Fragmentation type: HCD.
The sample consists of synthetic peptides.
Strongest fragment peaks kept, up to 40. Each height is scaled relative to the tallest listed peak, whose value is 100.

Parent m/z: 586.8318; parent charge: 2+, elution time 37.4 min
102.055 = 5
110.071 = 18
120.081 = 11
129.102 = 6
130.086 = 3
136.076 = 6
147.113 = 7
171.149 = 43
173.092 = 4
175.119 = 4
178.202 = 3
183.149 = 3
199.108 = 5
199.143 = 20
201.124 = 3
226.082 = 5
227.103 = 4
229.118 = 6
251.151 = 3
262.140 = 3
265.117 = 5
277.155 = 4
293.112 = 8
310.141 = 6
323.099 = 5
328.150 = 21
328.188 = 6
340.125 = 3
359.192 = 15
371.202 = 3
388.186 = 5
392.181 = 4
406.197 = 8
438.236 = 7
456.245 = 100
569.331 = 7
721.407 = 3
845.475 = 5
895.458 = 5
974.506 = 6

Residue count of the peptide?
Peptide length = 10 residues.

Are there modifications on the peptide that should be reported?
None.

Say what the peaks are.
147.113: y1 +K | 262.140: y2 +D | 359.192: y3 +P | 456.245: y4 +P | 569.331: y5 +L | 845.475: y7 +YL | 974.506: y8 +E | 199.143: b2 +VV | 328.188: b3 +E | 129.102: y1-H2O | 130.086: y1-NH3 | 438.236: y4-H2O | 171.149: a2 | 201.124: internal VE-CO | 229.118: internal VE | 265.117: internal EY-CO | 277.155: internal YL | 293.112: internal EY | 310.141: internal PPD | 388.186: internal EYL-H2O | 392.181: internal VEY | 406.197: internal EYL | 102.055: immonium E | 136.076: immonium Y

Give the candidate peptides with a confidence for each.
{"VVEYLLPPDK": "confident, 99%"}

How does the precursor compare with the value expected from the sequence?
The theoretical value, m/z 586.8317, yields a relative error of +0.1 ppm.

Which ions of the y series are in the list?
y1, y2, y3, y4, y5, y7 and y8.

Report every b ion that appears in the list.
b2 and b3.

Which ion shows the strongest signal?
For m/z 456.245, the assignment is y4: the last 4 residues (PPDK), charge 1+.